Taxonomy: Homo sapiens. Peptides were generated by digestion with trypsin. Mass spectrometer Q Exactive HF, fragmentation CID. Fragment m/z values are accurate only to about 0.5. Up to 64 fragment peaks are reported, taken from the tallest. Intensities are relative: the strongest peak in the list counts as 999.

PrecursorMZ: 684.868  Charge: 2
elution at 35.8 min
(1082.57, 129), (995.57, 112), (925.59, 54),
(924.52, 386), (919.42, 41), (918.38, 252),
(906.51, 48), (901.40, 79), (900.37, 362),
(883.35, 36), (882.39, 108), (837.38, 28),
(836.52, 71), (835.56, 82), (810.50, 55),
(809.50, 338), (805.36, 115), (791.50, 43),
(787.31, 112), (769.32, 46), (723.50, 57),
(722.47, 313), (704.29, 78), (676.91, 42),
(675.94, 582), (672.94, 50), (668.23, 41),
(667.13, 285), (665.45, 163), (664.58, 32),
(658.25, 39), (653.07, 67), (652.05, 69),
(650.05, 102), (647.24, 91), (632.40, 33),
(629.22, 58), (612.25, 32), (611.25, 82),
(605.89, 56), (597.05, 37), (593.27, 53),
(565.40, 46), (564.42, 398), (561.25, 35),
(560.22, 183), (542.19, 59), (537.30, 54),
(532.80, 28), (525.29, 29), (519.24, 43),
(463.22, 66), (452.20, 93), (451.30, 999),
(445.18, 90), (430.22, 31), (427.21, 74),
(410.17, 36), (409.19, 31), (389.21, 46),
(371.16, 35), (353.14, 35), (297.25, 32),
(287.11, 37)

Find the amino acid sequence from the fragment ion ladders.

Precursor m/z 684.868 at 2+ works out to 1367.721 Da neutral mass.

From a start of water plus a proton (19.018), the y ions read from the C-terminal end:
y1 451.30: +432.28 = K(+304.21)
y2 564.42: +113.12 = L/I
y3 665.45: +101.03 = T
y4 722.47: +57.02 = G
y5 809.50: +87.03 = S
y6 924.52: +115.02 = D
y7 995.57: +71.05 = A
y8 1082.57: +87.00 = S
Between the last y ion and the whole peptide (MH+): 286.16 = a stretch of undetermined residues

In the b series, reading runs from the N-terminus and begins at a proton (1.007):
b ion 287.11: +286.10 = a stretch of undetermined residues
b ion 445.18: +158.07 = possibly A + S, or G + T
b ion 560.22: +115.04 = D
b ion 647.24: +87.02 = S
b ion 704.29: +57.05 = G
b ion 805.36: +101.07 = T
b ion 918.38: +113.02 = L/I
Delta (MH+ - H2O - last b): 432.34 = K(+304.21)

Combined: [286.10 Da]SADSGTLK(tmtpro). These steps give only the mass of each gap. I and L are not distinguished.

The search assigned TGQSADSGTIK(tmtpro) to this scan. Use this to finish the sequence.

TGQ accounts for the 286.10 gap (calc. 286.128).
The peptide's calculated mass is 1367.722 Da.

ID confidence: 99%
Peaks accounted for:
* 287.11 = b(3)
* 427.21 = b(5)-H2O
* 445.18 = b(5)
* 451.30 = y(1)
* 452.20 = y(1)+i
* 542.19 = b(6)-H2O
* 560.22 = b(6)
* 561.25 = b(6)+i
* 564.42 = y(2)
* 565.40 = y(2)+i
* 605.89 = y(9)^2
* 629.22 = b(7)-H2O
* 647.24 = b(7)
* 665.45 = y(3)
* 675.94 = prec-H2O^2
* 704.29 = b(8)
* 722.47 = y(4)
* 723.50 = y(4)+i
* 787.31 = b(9)-H2O
* 791.50 = y(5)-H2O
* 805.36 = b(9)
* 809.50 = y(5)
* 810.50 = y(5)+i
* 900.37 = b(10)-H2O
* 906.51 = y(6)-H2O
* 918.38 = b(10)
* 919.42 = b(10)+i
* 924.52 = y(6)
* 925.59 = y(6)+i
* 995.57 = y(7)
* 1082.57 = y(8)